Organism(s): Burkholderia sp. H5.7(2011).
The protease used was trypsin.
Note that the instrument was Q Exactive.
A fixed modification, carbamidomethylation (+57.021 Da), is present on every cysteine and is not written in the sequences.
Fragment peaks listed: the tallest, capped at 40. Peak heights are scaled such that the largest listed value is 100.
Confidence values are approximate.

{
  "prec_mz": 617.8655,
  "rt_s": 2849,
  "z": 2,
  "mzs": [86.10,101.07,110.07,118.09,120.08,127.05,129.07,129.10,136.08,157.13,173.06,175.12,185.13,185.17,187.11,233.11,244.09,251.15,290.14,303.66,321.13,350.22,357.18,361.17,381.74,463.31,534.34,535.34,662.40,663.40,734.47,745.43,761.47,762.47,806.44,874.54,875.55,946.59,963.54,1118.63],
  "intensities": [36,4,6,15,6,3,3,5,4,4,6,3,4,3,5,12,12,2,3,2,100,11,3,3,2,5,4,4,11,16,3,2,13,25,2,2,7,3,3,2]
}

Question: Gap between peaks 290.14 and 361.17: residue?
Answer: The step is 71.03; alanine (A) has residue mass 71.04 and matches it.

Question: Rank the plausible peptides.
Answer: VLHIAQVLAGDV
Est. probability: 0.99
Lower-ranked matches: none found

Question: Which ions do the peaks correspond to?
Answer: 86.10 is imm. L/I; 101.07 is imm. Q; 110.07 is imm. H; 118.09 is y1; 185.17 is a2; 233.11 is y2; 244.09 is internal AGD; 290.14 is y3; 350.22 is b3; 357.18 is internal LAGD; 361.17 is y4; 463.31 is b4; 534.34 is b5; 662.40 is b6; 761.47 is b7; 874.54 is b8; 1118.63 is y11-NH3

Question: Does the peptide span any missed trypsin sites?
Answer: The peptide contains none.

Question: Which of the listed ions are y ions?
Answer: y1, y2, y3 and y4.

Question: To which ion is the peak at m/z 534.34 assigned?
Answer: The m/z 534.34 peak is b5, meaning the first 5 residues (VLHIA), charge 1+.